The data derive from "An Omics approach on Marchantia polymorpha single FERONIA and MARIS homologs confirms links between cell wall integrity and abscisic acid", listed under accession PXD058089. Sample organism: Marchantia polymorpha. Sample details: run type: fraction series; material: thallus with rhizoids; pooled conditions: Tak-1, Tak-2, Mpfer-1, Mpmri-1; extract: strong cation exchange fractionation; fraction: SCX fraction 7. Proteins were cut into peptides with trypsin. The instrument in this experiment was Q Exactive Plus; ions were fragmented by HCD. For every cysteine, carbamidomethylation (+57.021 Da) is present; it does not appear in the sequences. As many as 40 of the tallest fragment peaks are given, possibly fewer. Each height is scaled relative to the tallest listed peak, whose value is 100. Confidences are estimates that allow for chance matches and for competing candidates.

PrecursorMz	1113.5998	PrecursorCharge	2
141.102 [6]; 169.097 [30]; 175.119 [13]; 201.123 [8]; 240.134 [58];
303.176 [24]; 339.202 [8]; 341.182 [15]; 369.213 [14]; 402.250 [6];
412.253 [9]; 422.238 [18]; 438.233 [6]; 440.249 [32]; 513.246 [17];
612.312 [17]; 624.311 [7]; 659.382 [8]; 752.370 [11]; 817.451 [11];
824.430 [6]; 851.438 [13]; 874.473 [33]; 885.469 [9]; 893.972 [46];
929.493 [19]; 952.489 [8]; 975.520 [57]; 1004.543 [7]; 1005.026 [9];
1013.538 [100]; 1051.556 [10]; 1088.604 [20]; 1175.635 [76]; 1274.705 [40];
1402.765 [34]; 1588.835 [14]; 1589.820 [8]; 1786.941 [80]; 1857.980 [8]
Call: VTPAAPTWQVSITGGTGSLVGAR (confidence 99%)
Chemical formula: C98H160N28O31; Calculated monoisotopic mass: 2225.1804 Da; Precursor error: +2.1 ppm; Intensity explained: 94%; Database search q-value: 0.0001; Protein: Dirigent protein (MARPO_0072s0041, A0A2R6WN70); Position in protein: 127-149; Order not shown by the fragments: V1-T2, P3-A4, P6-T7, G15-T16, G17-V20, G21-A22
Fragment matches:
* 1013.538 = y21²⁺
* 1786.941 = y18
* 1175.635 = y13
* 240.134 = int(PAA)
* 975.520 = y11
* 893.972 = y18²⁺
* 1274.705 = y14
* 1402.765 = y15
* 874.473 = y10
* 440.249 = b5
* 169.097 = int(PA)
* 303.176 = y3
* 1088.604 = y12
* 929.493 = y19²⁺
* 422.238 = b5-H2O
* 612.312 = int(PTWQV)
* 513.246 = int(PTWQ)
* 341.182 = int(TPAA)
* 369.213 = b4
* 1588.835 = y16
* 175.119 = y1
* 817.451 = y9
* 1051.556 = b10
* 1005.026 = y21-NH3²⁺
* 885.469 = y18-NH3²⁺
* 412.253 = a5
* 1857.980 = y19
* 952.489 = b9
* 659.382 = y7
* 201.123 = b2
* 624.311 = int(PAAPTW)
* 438.233 = int(PAAPT)
* 824.430 = b8
* 141.102 = int(PA-CO)